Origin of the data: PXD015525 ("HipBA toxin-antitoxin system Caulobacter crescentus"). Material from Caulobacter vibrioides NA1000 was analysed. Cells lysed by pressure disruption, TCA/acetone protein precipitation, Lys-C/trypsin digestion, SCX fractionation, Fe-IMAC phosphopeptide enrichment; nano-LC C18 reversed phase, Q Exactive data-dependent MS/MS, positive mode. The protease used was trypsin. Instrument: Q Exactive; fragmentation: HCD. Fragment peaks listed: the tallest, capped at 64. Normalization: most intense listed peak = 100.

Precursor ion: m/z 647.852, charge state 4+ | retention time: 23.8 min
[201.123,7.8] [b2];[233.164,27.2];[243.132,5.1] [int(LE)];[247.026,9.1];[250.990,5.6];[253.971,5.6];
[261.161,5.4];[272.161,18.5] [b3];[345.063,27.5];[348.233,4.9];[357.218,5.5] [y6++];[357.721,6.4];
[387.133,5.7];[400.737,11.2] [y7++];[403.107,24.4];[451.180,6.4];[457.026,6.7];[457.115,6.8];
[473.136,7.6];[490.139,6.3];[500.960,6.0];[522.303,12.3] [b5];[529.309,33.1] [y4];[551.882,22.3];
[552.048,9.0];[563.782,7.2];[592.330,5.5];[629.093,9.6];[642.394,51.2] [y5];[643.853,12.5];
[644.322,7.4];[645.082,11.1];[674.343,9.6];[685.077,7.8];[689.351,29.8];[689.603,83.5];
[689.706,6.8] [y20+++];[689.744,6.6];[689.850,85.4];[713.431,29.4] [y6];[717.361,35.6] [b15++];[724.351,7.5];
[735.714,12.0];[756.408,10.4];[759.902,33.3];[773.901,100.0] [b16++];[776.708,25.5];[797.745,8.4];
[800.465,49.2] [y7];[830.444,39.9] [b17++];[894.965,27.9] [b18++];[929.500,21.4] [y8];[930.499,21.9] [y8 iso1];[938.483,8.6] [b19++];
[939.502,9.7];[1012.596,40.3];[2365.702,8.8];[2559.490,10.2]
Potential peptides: {"SLALHGGPSGVRDEGLLESALERPK": 0.90}
PTMs: none
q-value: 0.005
From protein: Death on curing toxin protein doc (doc, A0A0H3CDD2)
Residues: 22-46
Neutral mass: 2587.379 Da
Order taken from the database: S1-L2, L4-H5, G6-G15, E22-K25